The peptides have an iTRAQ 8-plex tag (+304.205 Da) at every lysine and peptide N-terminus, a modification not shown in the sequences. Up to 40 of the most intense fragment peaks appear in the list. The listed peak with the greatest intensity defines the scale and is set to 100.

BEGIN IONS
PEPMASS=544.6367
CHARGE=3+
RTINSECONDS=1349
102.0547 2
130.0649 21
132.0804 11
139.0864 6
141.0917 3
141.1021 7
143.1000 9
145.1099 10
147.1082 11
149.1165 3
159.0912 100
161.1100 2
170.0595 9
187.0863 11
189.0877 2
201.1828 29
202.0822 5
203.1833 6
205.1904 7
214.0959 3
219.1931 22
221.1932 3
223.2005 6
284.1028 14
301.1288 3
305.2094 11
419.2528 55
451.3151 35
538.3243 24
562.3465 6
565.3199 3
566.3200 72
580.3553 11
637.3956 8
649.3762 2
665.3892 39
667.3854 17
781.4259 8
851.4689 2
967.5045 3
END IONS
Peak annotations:
102.0547 → E immonium
159.0912 → W immonium
202.0822 → internal-NS
301.1288 → internal-WN
305.2094 → intact tag
419.2528 → b1
451.3151 → y1
538.3243 → a2
562.3465 → y2-H2O
566.3200 → b2
580.3553 → y2
637.3956 → a3
649.3762 → y3-H2O
665.3892 → b3
667.3854 → y3
781.4259 → y4
851.4689 → b4
967.5045 → y5
Potential peptides:
1. NFVWNSEK: very strong
Modified residues: only the fixed ones; Elemental formula: C61[13C]14H114N18[15N]2O20; Calculated mass: 1630.8929 Da; Explained intensity: 67%; Bonds covered: 7 of 7; Measured neutral mass: 1630.888 Da

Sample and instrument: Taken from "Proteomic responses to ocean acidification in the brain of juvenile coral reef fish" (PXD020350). Organism(s): Acanthochromis polyacanthus. Conditions of this sample: material: whole brain; time: juvenile, 5 weeks old; extract: protein, tryptic peptides, SCX fractionated; mixed channels: control and elevated CO2 (short-term, long-term, inter-generational) for sensitive and tolerant parental phenotypes. Cleavage enzyme: trypsin. What were the spectra measured on? Q Exactive HF.